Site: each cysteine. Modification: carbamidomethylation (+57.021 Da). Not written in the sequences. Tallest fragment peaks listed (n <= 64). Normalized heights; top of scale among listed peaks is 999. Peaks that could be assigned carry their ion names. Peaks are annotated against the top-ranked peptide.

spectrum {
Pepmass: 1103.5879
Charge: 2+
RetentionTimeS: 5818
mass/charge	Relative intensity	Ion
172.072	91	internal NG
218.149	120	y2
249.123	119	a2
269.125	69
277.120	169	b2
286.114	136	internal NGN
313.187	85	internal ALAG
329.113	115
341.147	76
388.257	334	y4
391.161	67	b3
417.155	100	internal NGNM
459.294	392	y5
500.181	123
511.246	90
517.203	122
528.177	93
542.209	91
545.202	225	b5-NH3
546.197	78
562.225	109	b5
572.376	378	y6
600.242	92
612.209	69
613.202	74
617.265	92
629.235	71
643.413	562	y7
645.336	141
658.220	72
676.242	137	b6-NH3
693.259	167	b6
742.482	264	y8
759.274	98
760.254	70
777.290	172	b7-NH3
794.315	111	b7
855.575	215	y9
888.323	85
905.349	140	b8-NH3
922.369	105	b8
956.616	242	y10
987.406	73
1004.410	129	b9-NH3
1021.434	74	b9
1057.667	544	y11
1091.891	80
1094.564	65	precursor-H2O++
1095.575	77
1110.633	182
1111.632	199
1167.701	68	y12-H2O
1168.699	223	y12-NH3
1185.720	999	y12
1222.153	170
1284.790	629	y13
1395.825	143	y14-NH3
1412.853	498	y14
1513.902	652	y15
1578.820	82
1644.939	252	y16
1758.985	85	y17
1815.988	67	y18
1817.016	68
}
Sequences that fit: {"FENGNMTQVQTTLVALAGLAK": "99%"}
Modified residues: none; Molecular formula: C96H160N26O31S; Theoretical neutral mass: 2205.1464 Da; Error: +6.7 ppm; Explained intensity: 77%; Cleavages seen: 17 of 20; From protein: Calponin-3 (CNN3, Q15417); Position in protein: 110-130; Cleavage: one end was not made by the enzyme

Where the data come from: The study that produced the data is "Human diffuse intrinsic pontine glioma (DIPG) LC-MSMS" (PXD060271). Derived from Homo sapiens. Sample details: material: cells; extract: anti-Flag immunoprecipitation. Digestion was done with trypsin. For these measurements the instrument was Q Exactive HF and fragmentation was done by HCD.